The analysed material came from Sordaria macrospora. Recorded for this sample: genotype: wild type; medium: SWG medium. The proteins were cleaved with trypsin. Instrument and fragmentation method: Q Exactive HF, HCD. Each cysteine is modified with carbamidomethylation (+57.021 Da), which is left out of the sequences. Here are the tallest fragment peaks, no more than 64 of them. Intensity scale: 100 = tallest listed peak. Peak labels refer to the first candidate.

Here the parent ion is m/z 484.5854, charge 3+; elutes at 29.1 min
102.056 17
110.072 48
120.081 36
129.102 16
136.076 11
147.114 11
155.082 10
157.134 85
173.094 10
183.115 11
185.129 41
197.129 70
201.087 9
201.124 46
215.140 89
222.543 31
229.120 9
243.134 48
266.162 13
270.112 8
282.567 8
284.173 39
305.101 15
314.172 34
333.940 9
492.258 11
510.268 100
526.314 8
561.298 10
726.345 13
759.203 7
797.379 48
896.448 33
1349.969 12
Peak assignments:
a1	102.056
imm. H	110.072
y1-H2O	129.102
y1	147.114
int. AT-H2O	155.082
int. LA-CO	157.134
int. AT	173.094
int. LA	185.129
int. EV-CO	201.124
a2	215.140
int. EV	229.120
b2	243.134
y2-H2O	266.162
y2	284.173
b3	314.172
y4-H2O	492.258
y4	510.268
y6	726.345
y7	797.379
y8	896.448
Plausible peptides:
1) ELALEVATDPEHK (0.99)
Formula: C63H102N16O23 | Monoisotopic mass: 1450.7304 Da | Mass error: +2.7 ppm | Explained intensity: 75% | Protein match: Coatomer subunit beta' (SMACR_03013, A0A8S8ZFS9) | Species: Sordaria macrospora | Observed mass: 1450.734 Da